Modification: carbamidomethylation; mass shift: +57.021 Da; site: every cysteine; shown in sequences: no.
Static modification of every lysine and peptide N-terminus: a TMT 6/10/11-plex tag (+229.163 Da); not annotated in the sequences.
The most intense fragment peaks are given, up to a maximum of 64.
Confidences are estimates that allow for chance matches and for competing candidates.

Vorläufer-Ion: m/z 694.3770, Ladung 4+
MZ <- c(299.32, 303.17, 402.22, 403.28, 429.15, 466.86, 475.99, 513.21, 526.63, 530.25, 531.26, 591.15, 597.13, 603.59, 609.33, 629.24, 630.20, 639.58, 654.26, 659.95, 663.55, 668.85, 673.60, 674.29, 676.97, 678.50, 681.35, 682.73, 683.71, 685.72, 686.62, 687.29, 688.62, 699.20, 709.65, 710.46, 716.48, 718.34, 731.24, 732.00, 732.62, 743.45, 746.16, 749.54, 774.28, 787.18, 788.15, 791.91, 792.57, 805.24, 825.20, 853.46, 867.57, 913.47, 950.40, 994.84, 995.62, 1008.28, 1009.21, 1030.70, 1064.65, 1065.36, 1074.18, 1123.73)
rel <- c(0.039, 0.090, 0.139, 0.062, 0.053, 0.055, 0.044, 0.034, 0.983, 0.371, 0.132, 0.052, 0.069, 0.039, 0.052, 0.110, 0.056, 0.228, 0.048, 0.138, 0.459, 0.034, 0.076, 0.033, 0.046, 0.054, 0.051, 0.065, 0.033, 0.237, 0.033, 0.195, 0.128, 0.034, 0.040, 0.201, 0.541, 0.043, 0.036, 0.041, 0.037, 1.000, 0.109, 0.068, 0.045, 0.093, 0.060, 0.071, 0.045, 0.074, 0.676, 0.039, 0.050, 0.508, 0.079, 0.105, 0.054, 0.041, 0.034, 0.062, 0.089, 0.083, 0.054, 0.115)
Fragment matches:
303.17	y2+
402.22	y3+
530.25	y4+
629.24	y5+
716.48	y6+
787.18	y7+
950.40	y8+
749.54	y13++
429.15	b2+
526.63	b6++
639.58	b8++
913.47	b13++
994.84	b14++
513.21	y4-NH3+
1064.65	b16-H2O++
531.26	y4+ isotope
630.20	y5+ isotope
788.15	y7+ isotope
Suggested sequence: AQPAPKPEPSFSEYASVQVQR (99%)
Chemical formula: C119[13C]8H198N30[15N]2O37 | Calculated monoisotopic mass: 2773.4805 Da | Share of listed intensity explained: 43% | Cleavages seen: 10 of 20 | Neutral mass: 2773.479 Da

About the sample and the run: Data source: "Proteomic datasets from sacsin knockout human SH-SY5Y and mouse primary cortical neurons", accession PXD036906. Sample species: Mus musculus. The sample was digested using trypsin. Fragmentation = CID. Fragment masses are of low resolution, good to about 0.5 m/z.